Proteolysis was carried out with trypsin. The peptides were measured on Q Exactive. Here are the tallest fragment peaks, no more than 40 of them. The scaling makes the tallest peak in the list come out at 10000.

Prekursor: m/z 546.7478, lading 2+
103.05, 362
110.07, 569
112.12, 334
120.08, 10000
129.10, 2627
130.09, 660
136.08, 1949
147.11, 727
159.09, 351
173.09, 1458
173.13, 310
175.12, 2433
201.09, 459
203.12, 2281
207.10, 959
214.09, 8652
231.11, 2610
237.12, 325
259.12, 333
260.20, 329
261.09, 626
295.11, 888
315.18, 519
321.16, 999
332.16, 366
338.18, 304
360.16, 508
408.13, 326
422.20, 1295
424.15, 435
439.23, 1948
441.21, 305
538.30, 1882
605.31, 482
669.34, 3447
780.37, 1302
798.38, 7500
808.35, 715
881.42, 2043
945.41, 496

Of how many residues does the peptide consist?
The peptide has 8 residues.

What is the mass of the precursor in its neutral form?
(m/z − 1.00728) × 2 = 1091.481 Da.

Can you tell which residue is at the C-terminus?
Arginine, symbol R.

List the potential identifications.
FM[Oxidation]EMVTYR, probability 99%

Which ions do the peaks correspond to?
imm F = 120.08 | imm Y = 136.08 | y1 = 175.12 | b2-CH4SO = 231.11 | internal EM = 261.09 | b2 = 295.11 | y2-NH3 = 321.16 | internal MVT = 332.16 | y2 = 338.18 | b3-CH4SO = 360.16 | internal M[Oxidation]EM = 408.13 | y3-NH3 = 422.20 | b3 = 424.15 | y3 = 439.23 | y4 = 538.30 | y5 = 669.34 | y6-H2O = 780.37 | y6 = 798.38 | y7-CH4SO = 881.42 | y7 = 945.41